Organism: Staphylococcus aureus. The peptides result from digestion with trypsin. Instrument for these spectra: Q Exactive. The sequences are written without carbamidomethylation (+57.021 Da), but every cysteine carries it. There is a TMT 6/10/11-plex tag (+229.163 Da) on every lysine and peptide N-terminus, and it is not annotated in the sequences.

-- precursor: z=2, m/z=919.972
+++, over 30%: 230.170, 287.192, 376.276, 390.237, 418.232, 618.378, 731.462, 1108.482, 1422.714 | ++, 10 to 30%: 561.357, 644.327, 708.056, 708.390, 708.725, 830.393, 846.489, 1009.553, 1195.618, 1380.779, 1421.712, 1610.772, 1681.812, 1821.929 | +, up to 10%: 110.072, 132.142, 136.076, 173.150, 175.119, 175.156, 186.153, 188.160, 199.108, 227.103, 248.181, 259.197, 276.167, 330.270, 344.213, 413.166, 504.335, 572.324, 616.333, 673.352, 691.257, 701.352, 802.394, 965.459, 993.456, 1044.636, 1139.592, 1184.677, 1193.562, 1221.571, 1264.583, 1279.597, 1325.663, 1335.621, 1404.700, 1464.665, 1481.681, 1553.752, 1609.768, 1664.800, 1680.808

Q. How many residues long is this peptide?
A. It contains 13 residues.

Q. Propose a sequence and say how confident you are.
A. GMPEGEYDLGGQK [secure]

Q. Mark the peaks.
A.
- imm(Y), 136.076
- int. PE-CO, 199.108
- int. PE, 227.103
- tag ion, 230.170
- a1, 259.197
- b1, 287.192
- y1, 376.276
- a2, 390.237
- int. PEGE, 413.166
- b2, 418.232
- y2, 504.335
- y3, 561.357
- a4, 616.333
- y4, 618.378
- b4, 644.327
- a5, 673.352
- int. PEGEYD, 691.257
- b5, 701.352
- y5, 731.462
- a6, 802.394
- b6, 830.393
- y6, 846.489
- a7, 965.459
- b7, 993.456
- y7, 1009.553
- b8, 1108.482
- y9, 1195.618
- b9, 1221.571
- b11, 1335.621
- y11, 1421.712

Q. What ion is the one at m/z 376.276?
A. m/z 376.276 represents y1, namely the last residue (K), charge 1+.